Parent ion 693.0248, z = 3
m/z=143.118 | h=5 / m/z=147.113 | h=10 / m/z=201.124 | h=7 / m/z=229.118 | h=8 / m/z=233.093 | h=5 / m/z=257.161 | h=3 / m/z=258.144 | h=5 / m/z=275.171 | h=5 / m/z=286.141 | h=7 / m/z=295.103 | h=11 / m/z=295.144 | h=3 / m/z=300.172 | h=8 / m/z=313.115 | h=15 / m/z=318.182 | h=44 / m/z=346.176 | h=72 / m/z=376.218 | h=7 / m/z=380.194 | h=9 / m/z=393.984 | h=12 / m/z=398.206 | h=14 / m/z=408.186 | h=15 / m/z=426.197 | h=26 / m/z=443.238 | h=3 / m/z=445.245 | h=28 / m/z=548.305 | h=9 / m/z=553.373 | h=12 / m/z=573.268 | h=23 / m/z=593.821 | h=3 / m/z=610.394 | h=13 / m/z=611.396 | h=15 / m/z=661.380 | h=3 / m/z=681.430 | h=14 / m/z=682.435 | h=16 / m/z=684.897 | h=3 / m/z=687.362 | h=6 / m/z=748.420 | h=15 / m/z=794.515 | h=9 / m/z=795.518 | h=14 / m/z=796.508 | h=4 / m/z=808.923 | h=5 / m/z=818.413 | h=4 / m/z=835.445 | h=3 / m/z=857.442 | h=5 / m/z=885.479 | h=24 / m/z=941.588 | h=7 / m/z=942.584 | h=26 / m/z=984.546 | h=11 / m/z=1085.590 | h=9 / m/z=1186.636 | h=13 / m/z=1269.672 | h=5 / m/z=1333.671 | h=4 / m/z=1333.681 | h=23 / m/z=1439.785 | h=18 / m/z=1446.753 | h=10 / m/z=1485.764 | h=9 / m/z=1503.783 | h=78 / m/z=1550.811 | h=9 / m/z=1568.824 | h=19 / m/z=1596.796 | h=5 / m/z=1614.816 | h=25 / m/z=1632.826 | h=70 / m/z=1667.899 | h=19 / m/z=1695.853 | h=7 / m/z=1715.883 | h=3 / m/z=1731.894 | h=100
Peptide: (fo)-FGIVEGLM(ox)TTVHSITATQK - 90%
Modified residues: formylation on the N-terminus and oxidation on M8
Error: -1.7 ppm
Matched intensity: 68%
Bonds covered: 16 of 18
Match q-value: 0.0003
Observed mass: 2076.053 Da
Peak labels:
147.11  y1+
201.12  int TV
229.12  int VE
233.09  b2+
257.16  y2-H2O+
258.14  y2-NH3+
275.17  y2+
286.14  int VEG
318.18  a3+
346.18  b3+
376.22  y3+
443.24  y8++
445.25  b4+
548.31  y5+
593.82  y11++
661.38  y6+
748.42  y7+
857.44  y16-H2O++
885.48  y8+
984.55  y9+
1085.59  y10+
1186.64  y11+
1269.67  y12-CH4SO+
1333.68  y12+
1439.79  y14-CH4SO+
1446.75  y13+
1485.76  y14-H2O+
1503.78  y14+
1568.82  y15-CH4SO+
1614.82  y15-H2O+
1632.83  y15+
1667.90  y16-CH4SO+
1731.89  y16+

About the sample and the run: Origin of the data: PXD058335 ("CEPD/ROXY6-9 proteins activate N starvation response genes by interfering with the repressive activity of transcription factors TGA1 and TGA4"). The sample derives from Arabidopsis thaliana. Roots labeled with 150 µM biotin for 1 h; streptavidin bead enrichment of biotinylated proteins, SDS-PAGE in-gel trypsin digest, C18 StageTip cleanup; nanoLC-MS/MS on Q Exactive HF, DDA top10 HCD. Experimental condition: strain: Col-0; material: root; treatment: biotin 150 µM, 1 h; extract: streptavidin pull-down of biotinylated proteins. Proteins were subjected to digestion with trypsin. The spectra were recorded on Q Exactive HF. Peaks come from MaxQuant's processed lists, in which most multiply charged fragments are given as 1+.